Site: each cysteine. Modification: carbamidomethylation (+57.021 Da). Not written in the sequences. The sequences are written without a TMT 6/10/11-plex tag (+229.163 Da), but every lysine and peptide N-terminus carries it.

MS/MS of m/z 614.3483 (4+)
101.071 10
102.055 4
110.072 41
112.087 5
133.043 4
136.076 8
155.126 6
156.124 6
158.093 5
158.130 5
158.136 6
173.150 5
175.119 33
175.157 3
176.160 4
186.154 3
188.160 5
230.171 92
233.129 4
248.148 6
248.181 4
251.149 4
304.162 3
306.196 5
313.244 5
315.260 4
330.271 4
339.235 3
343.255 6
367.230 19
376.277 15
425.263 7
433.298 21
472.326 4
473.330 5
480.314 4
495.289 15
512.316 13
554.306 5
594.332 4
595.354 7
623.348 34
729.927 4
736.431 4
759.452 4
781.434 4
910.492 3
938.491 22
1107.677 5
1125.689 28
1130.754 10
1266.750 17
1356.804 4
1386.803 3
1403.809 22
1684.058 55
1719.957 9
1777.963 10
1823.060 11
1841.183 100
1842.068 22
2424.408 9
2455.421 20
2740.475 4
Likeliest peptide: HQQLSDLHKQNLEIHR
Confidence: 0.99
Alternatives: none close
Elemental formula: C101[13C]8H178N32[15N]2O30 | Calculated mass: 2453.3657 Da | Mass error: -0.7 ppm | Cleavages seen: 11 of 15 | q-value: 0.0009 | Protein's organism: Homo sapiens | Precursor neutral mass: 2453.364 Da | Stretches of unproven order: S5-D6, K9-Q10, N11-L12, I14-H15
Assigned peaks:
101.071 10 imm. Q
102.055 4 imm. E
110.072 41 imm. H
112.087 5 imm. R-NH3
133.043 4 unassigned
136.076 8 unassigned
155.126 6 unassigned
156.124 6 unassigned
158.093 5 y1-NH3
158.130 5 unassigned
158.136 6 unassigned
173.150 5 unassigned
175.119 33 y1
175.157 3 unassigned
176.160 4 unassigned
186.154 3 unassigned
188.160 5 unassigned
230.171 92 whole tag
233.129 4 unassigned
248.148 6 b2++
248.181 4 unassigned
251.149 4 unassigned
304.162 3 unassigned
306.196 5 unassigned
313.244 5 unassigned
315.260 4 unassigned
330.271 4 unassigned
339.235 3 a1
343.255 6 unassigned
367.230 19 b1
376.277 15 unassigned
425.263 7 y3
433.298 21 unassigned
472.326 4 unassigned
473.330 5 unassigned
480.314 4 unassigned
495.289 15 b2
512.316 13 unassigned
554.306 5 y4
594.332 4 unassigned
595.354 7 a3
623.348 34 b3
729.927 4 unassigned
736.431 4 b4
759.452 4 unassigned
781.434 4 y6
910.492 3 a6
938.491 22 b6
1107.677 5 unassigned
1125.689 28 unassigned
1130.754 10 unassigned
1266.750 17 y8
1356.804 4 unassigned
1386.803 3 unassigned
1403.809 22 y9
1684.058 55 unassigned
1719.957 9 unassigned
1777.963 10 unassigned
1823.060 11 unassigned
1841.183 100 unassigned
1842.068 22 unassigned
2424.408 9 unassigned
2455.421 20 unassigned
2740.475 4 unassigned

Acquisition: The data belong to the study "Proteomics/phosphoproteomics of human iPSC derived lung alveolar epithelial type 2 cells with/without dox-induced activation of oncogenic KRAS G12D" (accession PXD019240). The specimen is from Homo sapiens. Sample conditions: strain: iPSC line with NKX2-1 GFP and SFTPC tdTomato reporters; material: iPSC-derived alveolar epithelial type 2 cells; genotype: doxycycline-inducible KRAS G12D in AAVS1; extract: whole proteome; tmt mix: doxycycline vs vehicle. The digest was prepared with trypsin. The measurements were made on Q Exactive HF-X. Charge deconvolution was applied to those fragments whose charge was readable.